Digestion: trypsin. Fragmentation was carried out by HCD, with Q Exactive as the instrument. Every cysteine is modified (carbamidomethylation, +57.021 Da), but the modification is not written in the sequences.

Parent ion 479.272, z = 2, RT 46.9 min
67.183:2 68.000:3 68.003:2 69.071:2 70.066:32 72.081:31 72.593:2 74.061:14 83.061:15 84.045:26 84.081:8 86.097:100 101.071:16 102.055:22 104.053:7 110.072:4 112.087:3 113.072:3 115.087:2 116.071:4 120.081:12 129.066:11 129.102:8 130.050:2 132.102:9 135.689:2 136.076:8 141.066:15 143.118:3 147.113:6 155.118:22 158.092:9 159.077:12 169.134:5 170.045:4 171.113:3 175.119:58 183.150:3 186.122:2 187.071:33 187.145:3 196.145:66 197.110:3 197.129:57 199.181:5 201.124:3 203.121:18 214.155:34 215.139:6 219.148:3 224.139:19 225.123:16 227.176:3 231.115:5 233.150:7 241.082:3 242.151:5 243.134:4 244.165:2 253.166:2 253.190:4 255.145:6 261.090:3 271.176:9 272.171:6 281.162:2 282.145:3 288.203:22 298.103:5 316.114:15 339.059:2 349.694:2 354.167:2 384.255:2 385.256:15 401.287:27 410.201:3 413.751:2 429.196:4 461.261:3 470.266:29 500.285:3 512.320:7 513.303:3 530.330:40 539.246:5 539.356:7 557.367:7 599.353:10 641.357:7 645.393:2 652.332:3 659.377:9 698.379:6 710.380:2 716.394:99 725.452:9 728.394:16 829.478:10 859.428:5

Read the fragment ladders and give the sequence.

A neutral mass of 956.529 Da follows from the precursor at m/z 479.272 with charge 2+.

y ladder, starting at 19.018 for water plus a proton, read from the C-terminus:
y1 175.119: +156.101 = R
y2 288.203: +113.084 = L/I
y3 401.287: +113.084 = L/I
y4 530.330: +129.043 = E
y5 659.377: +129.047 = E
y6 716.394: +57.017 = G
y7 829.478: +113.084 = L/I
Subtract the last y ion from the whole peptide (MH+): 128.06 = Q

So the match is QLGEELLR, and its mass works out to 956.529 Da. Caveat: nothing in these steps tells L from I.

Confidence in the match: 99%
Matched peaks: 84.045: E-H2O immonium; 86.097: L/I immonium; 101.071: a1; 102.055: E immonium; 112.087: R-NH3 immonium; 143.118: int. LG-CO; 158.092: y1-NH3; 159.077: int. GE-CO; 171.113: int. LG; 175.119: y1; 187.071: int. GE; 199.181: int. LL-CO; 214.155: a2; 215.139: int. EL-CO; 224.139: b2-H2O; 225.123: b2-NH3; 227.176: int. LL; 242.151: b2; 243.134: int. EL; 271.176: a3; 281.162: b3-H2O; 282.145: b3-NH3; 288.203: y2; 298.103: int. GEE-H2O; 316.114: int. GEE; 349.694: y6-H2O 2+; 401.287: y3; 410.201: b4-H2O; 429.196: int. LGEE; 470.266: precursor-H2O 2+; 512.320: y4-H2O; 513.303: y4-NH3; 530.330: y4; 539.246: b5-H2O; 641.357: y5-H2O; 652.332: b6-H2O; 659.377: y5; 698.379: y6-H2O; 716.394: y6; 829.478: y7